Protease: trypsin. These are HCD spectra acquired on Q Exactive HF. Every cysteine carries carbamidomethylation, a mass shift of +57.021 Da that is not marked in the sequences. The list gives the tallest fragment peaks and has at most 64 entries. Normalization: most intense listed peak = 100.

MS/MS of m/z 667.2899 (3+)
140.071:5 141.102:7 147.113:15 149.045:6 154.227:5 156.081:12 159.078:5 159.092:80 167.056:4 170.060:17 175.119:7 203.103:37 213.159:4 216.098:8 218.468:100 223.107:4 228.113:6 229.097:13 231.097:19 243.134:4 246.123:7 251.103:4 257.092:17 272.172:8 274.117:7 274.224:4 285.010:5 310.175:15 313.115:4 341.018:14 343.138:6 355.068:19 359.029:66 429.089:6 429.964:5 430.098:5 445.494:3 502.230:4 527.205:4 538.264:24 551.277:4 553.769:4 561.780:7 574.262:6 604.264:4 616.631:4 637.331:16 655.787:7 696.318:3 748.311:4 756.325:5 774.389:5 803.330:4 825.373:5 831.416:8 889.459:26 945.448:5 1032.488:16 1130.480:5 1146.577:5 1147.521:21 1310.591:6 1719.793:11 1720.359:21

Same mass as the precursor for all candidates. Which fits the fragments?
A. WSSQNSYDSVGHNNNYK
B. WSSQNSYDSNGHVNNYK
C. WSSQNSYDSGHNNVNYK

WSSQNSYDSNGHVNNYK, listed as B. The b and y ion matches total 11 for A, 14 for B and 11 for C.

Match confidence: high
Identified fragments: y1 = 147.113, y2 = 310.175, y4 = 538.264, y5 = 637.331, y6 = 774.389, y7 = 831.416, y8 = 945.448, y9 = 1032.488, y10 = 1147.521, y10^2+ = 574.262, y11 = 1310.591, y11^2+ = 655.787, y13^2+ = 756.325, b2 = 274.117, y10-NH3 = 1130.480, b3-H2O = 343.138, a2 = 246.123, immonium W = 159.092